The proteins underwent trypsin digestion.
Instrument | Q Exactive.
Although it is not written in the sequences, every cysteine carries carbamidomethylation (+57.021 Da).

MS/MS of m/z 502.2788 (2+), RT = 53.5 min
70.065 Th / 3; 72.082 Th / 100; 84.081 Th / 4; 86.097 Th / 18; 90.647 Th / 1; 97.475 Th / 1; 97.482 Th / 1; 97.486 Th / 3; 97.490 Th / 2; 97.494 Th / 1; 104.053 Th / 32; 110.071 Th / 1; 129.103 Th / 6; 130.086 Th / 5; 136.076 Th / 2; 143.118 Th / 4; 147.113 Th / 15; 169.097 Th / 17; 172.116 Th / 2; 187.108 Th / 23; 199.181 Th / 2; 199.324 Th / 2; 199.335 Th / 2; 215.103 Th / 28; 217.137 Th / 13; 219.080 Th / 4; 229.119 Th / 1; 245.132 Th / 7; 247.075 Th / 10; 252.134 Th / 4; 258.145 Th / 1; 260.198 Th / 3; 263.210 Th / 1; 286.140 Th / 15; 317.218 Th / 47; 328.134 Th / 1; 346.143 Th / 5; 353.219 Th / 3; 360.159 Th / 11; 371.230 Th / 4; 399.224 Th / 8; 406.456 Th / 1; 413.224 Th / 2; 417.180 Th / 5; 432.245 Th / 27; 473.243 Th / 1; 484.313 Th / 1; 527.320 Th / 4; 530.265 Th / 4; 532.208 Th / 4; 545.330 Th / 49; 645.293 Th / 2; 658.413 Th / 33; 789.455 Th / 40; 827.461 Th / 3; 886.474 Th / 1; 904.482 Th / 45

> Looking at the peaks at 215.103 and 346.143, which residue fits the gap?
The two peaks differ by 131.040; this matches methionine (M), residue mass 131.040.

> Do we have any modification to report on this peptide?
Modifications to report: none.

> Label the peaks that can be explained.
imm(V)	72.082
imm(K-NH3)	84.081
imm(L/I)	86.097
imm(M)	104.053
y1-H2O	129.103
y1-NH3	130.086
y1	147.113
a2	187.108
b2	215.103
int. MI-CO	217.137
int. DM-CO	219.080
int. ID	229.119
int. MI	245.132
int. DM	247.075
y2	260.198
int. IDG	286.140
y3	317.218
b3-H2O	328.134
b3	346.143
int. DMI	360.159
int. IIDG	399.224
y4	432.245
int. DMII	473.243
y5-H2O	527.320
y5	545.330
y6	658.413
y7	789.455
y8-H2O	886.474
y8	904.482

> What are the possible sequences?
VDMIIDGLK - very high

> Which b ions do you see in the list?
b2 and b3.

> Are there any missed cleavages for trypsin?
Missed sites: 0.

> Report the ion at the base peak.
The peak at m/z 72.082 comes from imm(V), that is, the immonium ion of valine.

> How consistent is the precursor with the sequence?
Computed m/z 502.2783, giving +1.1 ppm error.